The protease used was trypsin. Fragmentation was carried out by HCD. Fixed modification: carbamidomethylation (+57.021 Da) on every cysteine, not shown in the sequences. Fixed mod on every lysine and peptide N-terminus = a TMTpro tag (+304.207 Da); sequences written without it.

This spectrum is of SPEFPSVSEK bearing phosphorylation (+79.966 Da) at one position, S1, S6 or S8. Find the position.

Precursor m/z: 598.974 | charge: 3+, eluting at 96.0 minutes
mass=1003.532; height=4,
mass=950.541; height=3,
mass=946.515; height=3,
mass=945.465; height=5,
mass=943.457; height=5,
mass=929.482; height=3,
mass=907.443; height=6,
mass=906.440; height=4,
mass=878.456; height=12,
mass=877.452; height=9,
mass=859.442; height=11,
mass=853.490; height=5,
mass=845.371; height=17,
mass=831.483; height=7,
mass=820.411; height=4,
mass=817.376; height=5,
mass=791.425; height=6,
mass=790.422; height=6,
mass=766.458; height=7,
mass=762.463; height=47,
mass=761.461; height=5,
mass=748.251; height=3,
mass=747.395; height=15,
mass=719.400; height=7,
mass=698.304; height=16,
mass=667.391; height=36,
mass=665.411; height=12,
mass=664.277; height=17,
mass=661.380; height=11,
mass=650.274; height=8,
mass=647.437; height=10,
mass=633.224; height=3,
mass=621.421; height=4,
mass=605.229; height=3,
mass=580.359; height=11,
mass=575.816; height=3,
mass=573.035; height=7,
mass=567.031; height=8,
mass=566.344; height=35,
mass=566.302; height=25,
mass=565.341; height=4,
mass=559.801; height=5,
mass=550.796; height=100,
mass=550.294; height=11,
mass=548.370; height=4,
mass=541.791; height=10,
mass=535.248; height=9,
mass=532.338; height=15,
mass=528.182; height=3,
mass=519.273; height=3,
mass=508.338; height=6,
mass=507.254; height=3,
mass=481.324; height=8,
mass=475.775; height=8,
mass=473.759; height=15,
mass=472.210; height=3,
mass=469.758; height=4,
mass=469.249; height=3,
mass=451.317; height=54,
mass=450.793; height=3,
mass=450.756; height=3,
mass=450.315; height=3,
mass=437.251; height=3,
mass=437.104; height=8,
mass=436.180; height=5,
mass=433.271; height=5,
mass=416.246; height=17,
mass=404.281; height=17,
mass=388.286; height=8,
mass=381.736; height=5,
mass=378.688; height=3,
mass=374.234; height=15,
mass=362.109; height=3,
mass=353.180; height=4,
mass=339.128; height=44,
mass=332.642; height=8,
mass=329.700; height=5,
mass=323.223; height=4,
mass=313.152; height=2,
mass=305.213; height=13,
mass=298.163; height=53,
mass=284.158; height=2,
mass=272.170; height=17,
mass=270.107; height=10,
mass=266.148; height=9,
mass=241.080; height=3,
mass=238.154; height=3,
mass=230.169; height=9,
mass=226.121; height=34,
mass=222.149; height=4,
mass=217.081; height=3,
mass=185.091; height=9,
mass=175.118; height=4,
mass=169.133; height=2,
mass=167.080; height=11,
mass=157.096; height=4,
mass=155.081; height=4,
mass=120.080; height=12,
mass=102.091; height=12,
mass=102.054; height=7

Result: site S1, S[+79.9663]PEFPSVSEK. The assignment to S1 agrees with y6++ at 475.775, b3+ at 698.304 and b4+ at 845.371, while the assignment to S6 does not. There is a fit between y3+ at 667.391, b3+ at 698.304 and b4+ at 845.371 and S1, and none between y3+ at 667.391, b3+ at 698.304 and b4+ at 845.371 and S8.

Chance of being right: 0.99
Identified fragments: 102.054 imm. E, 120.080 imm. F, 305.213 intact tag, 451.317 y1+, 472.210 b1+, 475.775 y6++, 580.359 y2+, 667.391 y3+, 698.304 b3+, 747.395 b4-H3PO4+, 766.458 y4+, 817.376 a4+, 845.371 b4+, 853.490 y5+, 950.541 y6+